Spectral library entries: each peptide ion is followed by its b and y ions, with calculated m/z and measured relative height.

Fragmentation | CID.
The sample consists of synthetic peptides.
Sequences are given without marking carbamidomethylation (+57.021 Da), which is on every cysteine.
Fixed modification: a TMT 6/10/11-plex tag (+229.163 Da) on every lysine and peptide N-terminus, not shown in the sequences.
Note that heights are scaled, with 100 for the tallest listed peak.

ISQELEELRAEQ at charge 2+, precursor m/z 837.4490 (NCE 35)
(343.254 12) b1
(430.286 4) b2
(503.257 4) y4
(558.345 6) b3
(616.341 37) y5
(664.375 30) b9(2+)
(687.387 23) b4
(699.893 12) b10(2+)
(745.384 17) y6
(764.414 100) b11(2+)
(800.472 15) b5
(874.427 6) y7
(929.514 30) b6
(987.511 17) y8
(1058.557 45) b7
(1116.553 8) y9
(1171.641 9) b8
(1244.612 5) y10
(1331.644 31) y11
(1527.822 1) b11

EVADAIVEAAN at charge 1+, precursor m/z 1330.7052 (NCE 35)
(458.281 8) b2
(529.318 9) b3
(644.345 80) b4
(687.367 2) y7
(715.382 62) b5
(828.466 100) b6
(927.535 80) b7
(1056.578 100) b8
(1127.615 97) b9
(1198.652 75) b10

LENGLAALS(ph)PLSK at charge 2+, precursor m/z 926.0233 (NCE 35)
(343.254 8) b1
(376.276 51) y1
(463.308 15) y2
(472.297 12) b2
(477.267 1) y6(2+)
(548.304 2) y8(2+)
(576.392 6) y3
(586.340 10) b3
(604.846 3) y9(2+)
(633.357 2) y10(2+)
(643.361 8) b4
(673.445 91) y4
(690.378 3) y11(2+)
(754.900 8) y12(2+)
(756.445 21) b5
(827.482 36) b6
(840.443 17) y5
(898.520 100) b7
(953.527 5) y6
(1011.604 21) b8
(1024.564 8) y7
(1095.601 8) y8
(1178.602 2) b9
(1208.685 4) y9
(1265.707 6) y10
(1275.655 2) b10
(1379.750 5) y11
(1388.739 5) b11
(1475.771 8) b12
(1508.792 3) y12

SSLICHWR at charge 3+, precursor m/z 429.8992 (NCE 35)
(175.119 24) y1
(181.103 1) y2(2+)
(249.632 18) y3(2+)
(317.202 6) b1
(329.648 35) y4(2+)
(361.198 38) y2
(386.190 25) y5(2+)
(404.234 27) b2
(442.732 7) y6(2+)
(464.250 10) b6(2+)
(486.248 5) y7(2+)
(498.257 60) y3
(517.318 88) b3
(557.289 20) b7(2+)
(630.402 31) b4
(658.288 100) y4
(771.372 6) y5
(790.433 7) b5

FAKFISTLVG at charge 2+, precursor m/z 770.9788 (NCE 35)
(377.239 1) b1
(476.271 4) y5
(533.347 7) b5(2+)
(576.863 7) b6(2+)
(582.863 3) y9(2+)
(589.356 2) y6
(627.387 45) b7(2+)
(683.929 94) b8(2+)
(733.463 100) b9(2+)
(736.424 3) y7
(805.534 2) b3
(952.602 1) b4
(1065.686 2) b5
(1093.682 1) y8
(1164.719 1) y9

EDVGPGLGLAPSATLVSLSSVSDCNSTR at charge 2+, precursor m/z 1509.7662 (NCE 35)
(474.240 29) b2
(573.308 18) b3
(630.330 16) b4
(637.272 47) y5
(727.382 6) b5
(752.299 6) y6
(762.870 2) y14(2+)
(784.404 20) b6
(813.394 2) y15(2+)
(839.331 18) y7
(897.488 38) b7
(938.400 7) y8
(940.955 3) y18(2+)
(954.509 40) b8
(976.473 2) y19(2+)
(1025.432 12) y9
(1033.015 2) y20(2+)
(1061.526 3) y21(2+)
(1067.593 63) b9
(1112.464 29) y10
(1118.068 2) y22(2+)
(1138.631 91) b10
(1146.579 1) y23(2+)
(1195.105 3) y24(2+)
(1223.616 7) y25(2+)
(1225.548 19) y11
(1235.683 5) b11
(1273.150 2) y26(2+)
(1312.580 58) y12
(1322.715 8) b12
(1330.663 1) y27(2+)
(1393.752 11) b13
(1411.648 23) y13
(1494.800 2) b14
(1524.732 11) y14
(1607.884 12) b15
(1625.780 17) y15
(1696.817 10) y16
(1706.953 26) b16
(1783.849 6) y17
(1793.985 8) b17
(1880.902 100) y18
(1907.069 5) b18
(1951.939 39) y19
(1994.101 5) b19

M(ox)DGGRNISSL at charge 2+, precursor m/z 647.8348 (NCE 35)
(492.233 39) b2
(582.287 11) b9(2+)
(606.275 6) b4
(803.437 100) y8
(918.464 11) y9

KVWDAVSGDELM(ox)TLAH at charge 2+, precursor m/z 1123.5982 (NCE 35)
(441.246 3) y4
(587.428 13) b1
(588.281 5) y5
(651.385 1) b8(2+)
(686.497 9) b2
(687.814 2) y13(2+)
(701.365 4) y6
(708.898 31) b9(2+)
(773.419 25) b10(2+)
(830.408 47) y7
(872.576 9) b3
(903.479 40) b12(2+)
(945.435 29) y8
(954.003 51) b13(2+)
(987.603 100) b4
(1002.456 28) y9
(1010.545 54) b14(2+)
(1046.063 86) b15(2+)
(1058.640 12) b5
(1089.488 9) y10
(1157.708 28) b6
(1188.557 2) y11
(1244.740 9) b7
(1259.594 28) y12
(1301.762 4) b8
(1374.621 3) y13
(1416.789 38) b9
(1545.831 12) b10
(1560.700 4) y14
(1658.915 13) b11
(1659.768 10) y15
(1805.951 5) b12
(1906.998 2) b13

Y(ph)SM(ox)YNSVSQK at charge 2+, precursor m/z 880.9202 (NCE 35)
(376.276 50) y1
(446.258 5) y6(2+)
(473.200 27) b1
(504.334 26) y2
(560.232 13) b2
(591.366 100) y3
(644.824 5) y9(2+)
(690.435 23) y4
(707.267 15) b3
(777.467 39) y5
(870.331 9) b4
(891.510 26) y6
(984.374 23) b5
(1054.573 32) y7
(1071.406 4) b6
(1170.474 10) b7
(1201.608 5) y8
(1257.506 2) b8
(1288.641 21) y9
(1385.565 14) b9

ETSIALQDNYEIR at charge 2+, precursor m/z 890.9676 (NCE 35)
(288.203 14) y2
(359.213 16) b1
(417.246 3) y3
(460.260 12) b2
(547.292 27) b3
(561.283 2) y9(2+)
(580.309 4) y4
(617.825 1) y10(2+)
(660.377 29) b4
(661.341 6) y11(2+)
(694.352 100) y5
(711.865 2) y12(2+)
(731.414 44) b5
(809.379 15) y6
(844.498 28) b6
(937.437 16) y7
(972.556 18) b7
(1050.521 26) y8
(1087.583 82) b8
(1121.559 39) y9
(1201.626 7) b9
(1234.643 10) y10
(1321.675 15) y11
(1364.690 6) b10
(1422.722 20) y12
(1493.732 20) b11
(1606.816 9) b12